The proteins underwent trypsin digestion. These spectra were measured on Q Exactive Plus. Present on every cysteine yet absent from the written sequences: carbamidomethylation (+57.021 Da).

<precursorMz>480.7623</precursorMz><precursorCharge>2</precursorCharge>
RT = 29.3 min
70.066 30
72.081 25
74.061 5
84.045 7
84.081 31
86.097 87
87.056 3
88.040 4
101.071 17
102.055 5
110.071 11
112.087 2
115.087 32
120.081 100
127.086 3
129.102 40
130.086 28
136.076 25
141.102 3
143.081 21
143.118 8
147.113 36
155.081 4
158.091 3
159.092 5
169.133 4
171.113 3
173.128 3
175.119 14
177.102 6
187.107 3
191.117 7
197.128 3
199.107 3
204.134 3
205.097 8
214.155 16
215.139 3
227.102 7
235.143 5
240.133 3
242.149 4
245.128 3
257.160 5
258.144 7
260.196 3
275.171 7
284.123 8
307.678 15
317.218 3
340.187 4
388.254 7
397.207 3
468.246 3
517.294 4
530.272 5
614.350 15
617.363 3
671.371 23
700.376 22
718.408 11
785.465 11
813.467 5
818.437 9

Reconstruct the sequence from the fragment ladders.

Precursor: m/z 480.7623; charge: 2+; neutral mass: 959.510 Da.

Here is the y series, read from the C-terminus and starting from water plus a proton (19.018):
y1 147.113: +128.095 = K
y2 275.171: +128.058 = Q
y3 388.254: +113.083 = L/I
y4 517.294: +129.040 = E
y5 614.350: +97.056 = P
y6 671.371: +57.021 = G
y7 818.437: +147.066 = F
MH+ minus the last y ion: 142.08 = maybe A + A

Reading, N- to C-terminus: <142.08>FGPELQK (unresolved stretches are given as masses). L is written for L/I.

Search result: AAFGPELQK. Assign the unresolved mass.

142.08: AA, 142.074 by calculation
The whole peptide comes to 959.508 Da, against 959.510 measured.

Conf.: 0.99
Assigned peaks: 120.081 Imm-F; 86.097 Imm-L/I; 129.102 y1-H2O; 147.113 y1; 115.087 a2; 84.081 Imm-K-NH3; 70.066 Imm-P; 130.086 y1-NH3; 671.371 y6; 143.081 b2; 101.071 Imm-Q; 214.155 internal-LQ-CO; 614.350 y5; 307.678 y5^2; 818.437 y7; 284.123 internal-GPE; 205.097 internal-FG; 227.102 internal-PE; 258.144 y2-NH3; 388.254 y3; 84.045 Imm-E-H2O; 275.171 y2; 177.102 internal-FG-CO; 102.055 Imm-E; 257.160 y2-H2O; 242.149 internal-LQ; 340.187 internal-PEL; 155.081 internal-GP; 517.294 y4; 397.207 internal-GPEL; 199.107 internal-PE-CO; 127.086 internal-GP-CO; 468.246 internal-PELQ